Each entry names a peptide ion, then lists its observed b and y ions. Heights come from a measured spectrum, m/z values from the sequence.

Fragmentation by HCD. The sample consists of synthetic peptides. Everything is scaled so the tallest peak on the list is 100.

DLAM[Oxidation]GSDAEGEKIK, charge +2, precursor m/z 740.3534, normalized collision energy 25
147.11 -- 12 y1 | 229.12 -- 26 b2
260.20 -- 9 y2 | 300.16 -- 32 b3
388.29 -- 10 y3 | 447.19 -- 17 b4
504.21 -- 4 b5 | 517.26 -- 2 y10 2+
517.33 -- 2 y4 | 574.36 -- 14 y5
590.78 -- 49 y11 2+ | 626.30 -- 100 y12 2+
667.30 -- 2 b13 2+ | 682.84 -- 28 y13 2+
703.40 -- 6 y6 | 706.27 -- 6 b7
774.44 -- 20 y7 | 777.31 -- 3 b8
889.46 -- 11 y8 | 906.35 -- 4 b9
963.37 -- 1 b10 | 976.49 -- 10 y9
1033.52 -- 48 y10 | 1092.42 -- 3 b11
1180.55 -- 14 y11 | 1220.51 -- 2 b12
1251.59 -- 6 y12 | 1333.59 -- 5 b13

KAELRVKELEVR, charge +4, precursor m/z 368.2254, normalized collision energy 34
137.60 -- 1 y2 2+ | 175.12 -- 100 y1
200.14 -- 2 b2 | 258.66 -- 3 y4 2+
274.19 -- 82 y2 | 329.18 -- 4 b3
349.22 -- 6 b6 2+ | 381.24 -- 12 y9 3+
403.23 -- 93 y3 | 413.27 -- 2 b7 2+
442.27 -- 13 b4 | 447.93 -- 28 y11 3+
477.79 -- 3 b8 2+ | 514.81 -- 7 y8 2+
516.31 -- 37 y4 | 571.36 -- 38 y9 2+
635.88 -- 23 y10 2+ | 645.36 -- 14 y5
697.44 -- 17 b6 | 773.45 -- 2 y6
872.52 -- 1 y7

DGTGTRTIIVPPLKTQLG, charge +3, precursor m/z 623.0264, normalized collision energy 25
189.12 -- 2 y2 | 274.10 -- 1 b3
401.71 -- 5 b8 2+ | 427.26 -- 100 y8 2+
458.25 -- 12 b9 2+ | 476.79 -- 3 y9 2+
507.78 -- 8 b10 2+ | 546.32 -- 1 y5
556.31 -- 3 b11 2+ | 659.41 -- 1 y6
689.32 -- 1 b7 | 756.46 -- 12 y7
797.49 -- 2 y15 2+ | 802.41 -- 9 b8
839.98 -- 4 b16 2+ | 853.51 -- 47 y8
915.49 -- 23 b9 | 952.58 -- 2 y9
1014.56 -- 34 b10 | 1065.67 -- 1 y10

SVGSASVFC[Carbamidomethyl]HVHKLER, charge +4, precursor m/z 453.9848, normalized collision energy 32
175.12 -- 17 y1 | 187.11 -- 31 b2
244.13 -- 4 b3 | 304.16 -- 4 y2
341.70 -- 5 y5 2+ | 391.24 -- 8 y6 2+
409.21 -- 4 y9 3+ | 417.25 -- 10 y3
442.24 -- 6 y10 3+ | 459.77 -- 23 y7 2+
471.25 -- 10 y11 3+ | 494.93 -- 4 y12 3+
539.78 -- 42 y8 2+ | 542.94 -- 3 y14 3+
545.34 -- 14 y4 | 613.32 -- 100 y9 2+
662.85 -- 40 y10 2+ | 682.40 -- 34 y5
706.37 -- 90 y11 2+ | 741.89 -- 39 y12 2+
781.47 -- 19 y6 | 785.40 -- 2 y13 2+
813.91 -- 3 y14 2+ | 918.53 -- 13 y7
1078.56 -- 5 y8 | 1225.63 -- 5 y9

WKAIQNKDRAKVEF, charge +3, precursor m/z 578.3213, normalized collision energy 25
166.09 -- 5 y1 | 295.13 -- 2 y2
315.18 -- 11 b2 | 386.22 -- 3 b3
617.83 -- 6 y10 2+ | 627.36 -- 9 b5
670.38 -- 3 b11 2+ | 674.37 -- 10 y11 2+
709.89 -- 100 y12 2+ | 719.92 -- 6 b12 2+
773.94 -- 19 y13 2+ | 784.44 -- 9 b13 2+

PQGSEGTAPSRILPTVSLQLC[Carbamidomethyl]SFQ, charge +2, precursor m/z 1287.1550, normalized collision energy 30
147.08 -- 47 y1 | 226.12 -- 58 b2
283.14 -- 27 b3 | 294.14 -- 55 y2
370.17 -- 18 b4 | 381.18 -- 21 y3
499.21 -- 24 b5 | 541.21 -- 47 y4
556.24 -- 6 b6 | 591.30 -- 3 b12 2+
647.84 -- 9 b13 2+ | 654.29 -- 24 y5
657.28 -- 7 b7 | 696.37 -- 3 b14 2+
728.32 -- 19 b8 | 746.89 -- 10 b15 2+
782.35 -- 8 y6 | 796.43 -- 16 b16 2+
839.94 -- 21 b17 2+ | 895.43 -- 6 y7
896.48 -- 14 b18 2+ | 960.51 -- 39 b19 2+
982.47 -- 5 y8 | 1009.54 -- 2 y18 2+
1017.05 -- 13 b20 2+ | 1068.51 -- 12 b11
1097.07 -- 2 b21 2+ | 1140.59 -- 2 b22 2+
1181.59 -- 18 b12 | 1182.58 -- 11 y10
1279.64 -- 20 y11 | 1294.68 -- 100 b13
1391.73 -- 2 b14 | 1392.72 -- 6 y12
1492.78 -- 7 b15 | 1591.84 -- 20 b16
1678.88 -- 9 b17 | 1791.96 -- 12 b18
1845.99 -- 11 y16 | 1917.03 -- 3 y17
1920.02 -- 7 b19

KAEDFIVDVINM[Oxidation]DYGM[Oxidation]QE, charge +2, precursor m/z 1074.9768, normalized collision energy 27
148.06 -- 1 y1 | 200.14 -- 3 b2
276.12 -- 62 y2 | 329.18 -- 11 b3
423.15 -- 29 y3 | 444.21 -- 23 b4
480.18 -- 33 y4 | 591.28 -- 25 b5
643.24 -- 29 y5 | 696.35 -- 2 b12 2+
704.36 -- 74 b6 | 753.86 -- 2 b13 2+
758.27 -- 23 y6 | 803.43 -- 100 b7
863.90 -- 3 b15 2+ | 905.30 -- 16 y7
918.46 -- 47 b8 | 1017.53 -- 72 b9
1019.34 -- 52 y8 | 1130.61 -- 62 b10
1132.43 -- 22 y9 | 1231.50 -- 4 y10
1244.65 -- 9 b11 | 1346.52 -- 5 y11
1391.69 -- 4 b12 | 1445.59 -- 2 y12
1506.71 -- 2 b13

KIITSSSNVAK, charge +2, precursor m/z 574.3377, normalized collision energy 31
147.11 -- 22 y1 | 218.15 -- 24 y2
242.19 -- 10 b2 | 692.36 -- 22 y7
793.41 -- 62 y8 | 831.46 -- 13 b8
906.49 -- 100 y9 | 1019.57 -- 38 y10

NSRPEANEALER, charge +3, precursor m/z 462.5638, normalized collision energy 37
175.12 -- 72 y1 | 202.08 -- 4 b2
209.13 -- 4 y3 2+ | 244.65 -- 1 y4 2+
304.16 -- 50 y2 | 328.16 -- 2 b6 2+
358.18 -- 16 b3 | 417.25 -- 100 y3
449.70 -- 2 b8 2+ | 455.24 -- 2 b4
488.28 -- 73 y4 | 514.75 -- 1 y9 2+
584.28 -- 39 b5 | 592.80 -- 4 y10 2+
617.33 -- 26 y5 | 636.32 -- 12 y11 2+
655.32 -- 28 b6 | 731.37 -- 10 y6
769.36 -- 27 b7 | 802.41 -- 4 y7
898.40 -- 7 b8 | 931.45 -- 2 y8
969.44 -- 1 b9 | 1028.50 -- 4 y9